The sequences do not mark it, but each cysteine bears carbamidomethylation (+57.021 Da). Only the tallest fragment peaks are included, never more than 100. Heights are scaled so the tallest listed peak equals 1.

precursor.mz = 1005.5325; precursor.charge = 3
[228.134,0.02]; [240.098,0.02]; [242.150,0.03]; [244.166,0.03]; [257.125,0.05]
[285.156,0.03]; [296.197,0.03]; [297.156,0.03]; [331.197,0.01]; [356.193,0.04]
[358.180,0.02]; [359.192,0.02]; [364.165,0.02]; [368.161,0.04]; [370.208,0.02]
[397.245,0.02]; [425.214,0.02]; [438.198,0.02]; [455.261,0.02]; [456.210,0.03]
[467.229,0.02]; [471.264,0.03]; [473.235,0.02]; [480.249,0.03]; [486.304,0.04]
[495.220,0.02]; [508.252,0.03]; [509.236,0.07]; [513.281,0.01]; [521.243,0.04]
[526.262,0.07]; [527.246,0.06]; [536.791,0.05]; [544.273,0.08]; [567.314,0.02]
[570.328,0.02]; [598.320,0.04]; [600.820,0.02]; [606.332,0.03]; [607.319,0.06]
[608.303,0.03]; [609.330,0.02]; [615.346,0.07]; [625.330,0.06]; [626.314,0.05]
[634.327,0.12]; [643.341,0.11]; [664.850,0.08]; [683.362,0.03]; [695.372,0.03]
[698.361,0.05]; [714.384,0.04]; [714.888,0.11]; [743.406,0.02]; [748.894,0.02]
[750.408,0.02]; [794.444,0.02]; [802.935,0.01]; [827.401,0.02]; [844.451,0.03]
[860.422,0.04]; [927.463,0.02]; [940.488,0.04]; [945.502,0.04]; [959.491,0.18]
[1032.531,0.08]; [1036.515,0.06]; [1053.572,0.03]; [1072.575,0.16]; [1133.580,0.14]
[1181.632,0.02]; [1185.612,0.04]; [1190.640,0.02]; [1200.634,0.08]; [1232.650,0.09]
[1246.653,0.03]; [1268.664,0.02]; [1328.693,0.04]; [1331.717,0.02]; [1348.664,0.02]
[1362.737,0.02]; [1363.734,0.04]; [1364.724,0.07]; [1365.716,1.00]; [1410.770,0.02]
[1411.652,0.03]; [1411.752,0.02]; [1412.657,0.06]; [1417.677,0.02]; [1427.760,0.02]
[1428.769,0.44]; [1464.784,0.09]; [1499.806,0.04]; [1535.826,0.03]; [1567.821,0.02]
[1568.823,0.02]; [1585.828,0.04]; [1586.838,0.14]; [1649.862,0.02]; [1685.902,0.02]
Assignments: {"359.192": "y3 +PKD", "358.180": "b3 +LPM(+15.99)", "471.264": "b4 +L", "634.327": "b5 +Y", "860.422": "b7 +PE", "959.491": "b8 +V", "1072.575": "b9 +I", "1200.634": "b10 +Q", "1328.693": "b11 +Q", "1427.760": "b12 +V", "1585.828": "b14 +SA", "598.320": "y5-H2O", "508.252": "y9-H2O^2", "1411.752": "y13-H2O", "570.328": "b5-CH4SO", "1567.821": "b14-H2O", "606.332": "a5", "1568.823": "b14-H2O iso1"}
Assignment: LPM(+15.99)LYPEVIQQVSAPVVTSTTQEKPKD
Estimated probability: 80%
Competing matches: PLM(+15.99)LYPEVIQQVSAPVVTSTTQEKPKD (prob. 10%)
Neutral mass: 3013.576 Da

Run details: The sample was taken from Homo sapiens. The study maps TNF-alpha signaling in A549 human lung carcinoma cells using SILAC-based quantitative proteomics: a phosphoproteome time course, ubiquitin remnant (diGly) profiling after 5 and 15 min TNF-alpha, and temporal pull-downs of the FLAG-TNF receptor signaling complex. A further SILAC pull-down compares the complex after SPATA2 knockdown with control siRNA. Each run holds a mix of SILAC-labelled conditions. Conditions of this sample: strain: A549; material: cells; treatment: TNF-alpha; extract: diGly ubiquitin remnant enrichment, SCX fractionation; method: SILAC labelling; fraction: 2. Fragmented using HCD.